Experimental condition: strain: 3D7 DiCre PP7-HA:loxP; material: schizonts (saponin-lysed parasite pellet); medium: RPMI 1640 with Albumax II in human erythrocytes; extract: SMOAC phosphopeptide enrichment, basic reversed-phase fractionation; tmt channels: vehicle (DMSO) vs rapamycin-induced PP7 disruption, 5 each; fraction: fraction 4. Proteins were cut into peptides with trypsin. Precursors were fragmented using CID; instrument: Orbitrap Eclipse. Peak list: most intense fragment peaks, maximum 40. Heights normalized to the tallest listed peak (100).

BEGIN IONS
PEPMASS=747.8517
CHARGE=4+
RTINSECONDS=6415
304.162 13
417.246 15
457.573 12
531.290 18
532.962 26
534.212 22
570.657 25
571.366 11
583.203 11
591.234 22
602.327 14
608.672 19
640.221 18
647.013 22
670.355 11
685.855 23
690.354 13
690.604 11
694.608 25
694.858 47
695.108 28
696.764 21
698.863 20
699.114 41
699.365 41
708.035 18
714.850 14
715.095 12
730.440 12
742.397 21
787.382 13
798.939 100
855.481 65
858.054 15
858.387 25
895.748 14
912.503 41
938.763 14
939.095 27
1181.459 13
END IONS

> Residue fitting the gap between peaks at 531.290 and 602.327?
The gap amounts to 71.037; the matching residue is alanine (A) at residue mass 71.037.

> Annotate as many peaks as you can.
304.16: y2 +ER
417.25: y3 +L
531.29: y4 +N
602.33: y5 +A
583.20: y9 2+
640.22: y10 2+ +N
696.76: y11 2+ +L
571.37: b3 +(+229.16)-IID
685.86: b9 2+
457.57: b9 3+
742.40: b10 2+ +I
798.94: b11 2+ +L
532.96: b11 3+
855.48: b12 2+ +L
570.66: b12 3+
912.50: b13 2+ +N
608.67: b13 3+
647.01: b14 3+ +D
858.05: b19 3+
895.75: b20 3+ +L
938.76: b21 3+ +E
534.21: y9-H3PO4 2+
1181.46: y10-H3PO4
591.23: y10-H3PO4 2+
858.39: b19 3+ iso1
939.10: b21 3+ iso1

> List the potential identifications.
{"(+229.16)-IIDNHRYNDILLNDS(+79.97)NS(+79.97)ANLER": 0.99}

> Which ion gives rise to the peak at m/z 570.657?
The peak at m/z 570.657 is assigned to b12 3+, which represents the first 12 residues (IIDNHRYNDILL), charge 3+.

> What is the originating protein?
CRAL/TRIO domain-containing protein, putative (PF3D7_0626400, C6KTA0), residues 337 to 358.